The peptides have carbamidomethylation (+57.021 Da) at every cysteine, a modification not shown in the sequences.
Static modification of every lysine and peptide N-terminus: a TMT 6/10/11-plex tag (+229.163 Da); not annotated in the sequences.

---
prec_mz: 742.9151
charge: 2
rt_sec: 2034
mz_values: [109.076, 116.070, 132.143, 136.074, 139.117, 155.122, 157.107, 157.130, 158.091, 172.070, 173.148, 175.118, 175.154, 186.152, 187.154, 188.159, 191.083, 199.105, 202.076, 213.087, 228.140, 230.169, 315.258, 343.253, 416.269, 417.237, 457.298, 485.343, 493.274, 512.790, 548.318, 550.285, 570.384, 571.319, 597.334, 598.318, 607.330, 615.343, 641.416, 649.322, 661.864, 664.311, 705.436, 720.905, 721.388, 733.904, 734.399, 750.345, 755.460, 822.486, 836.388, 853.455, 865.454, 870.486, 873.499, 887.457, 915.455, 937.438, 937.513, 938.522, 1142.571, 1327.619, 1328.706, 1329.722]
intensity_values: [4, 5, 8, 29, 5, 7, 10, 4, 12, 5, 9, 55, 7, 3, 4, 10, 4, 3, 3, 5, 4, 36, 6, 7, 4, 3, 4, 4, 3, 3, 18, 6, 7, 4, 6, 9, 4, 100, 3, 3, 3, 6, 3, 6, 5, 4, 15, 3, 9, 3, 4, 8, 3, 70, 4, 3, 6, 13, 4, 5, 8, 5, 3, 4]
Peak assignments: 615.343 y5; 870.486 b6; 175.118 y1; 230.169 intact tag; 734.399 p-NH3 2+; 158.091 y1-NH3; 157.107 y1-H2O; 598.318 y5-NH3; 755.460 b5; 853.455 b6-NH3; 1142.571 y10; 343.253 b1; 570.384 b3; 315.258 a1; 915.455 y8; 597.334 y5-H2O; 213.087 DP internal; 457.298 b2; 733.904 p-H2O 2+; 417.237 y3; 641.416 b4
Possible sequences:
- LNLANDPTIER 99%
Formula: C61[13C]4H110N17[15N]O21
Calculated monoisotopic mass: 1483.8197 Da
Matched intensity: 62%
Peptide ends: one end was not made by the enzyme
Residues whose order the peaks leave open: P7-T8, I9-E10

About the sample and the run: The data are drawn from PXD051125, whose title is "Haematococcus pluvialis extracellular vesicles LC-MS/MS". Sample details: organism: Haematococcus pluvialis; material: extracellular vesicles from culture medium; treatment: high light (350 µmol/m2/s) and sodium acetate (45 mM) stress; extract: exosome protein extraction kit, tryptic peptides; method: TMT labelling, HPLC fractionation, LC-MS/MS. Proteolysis was carried out with trypsin.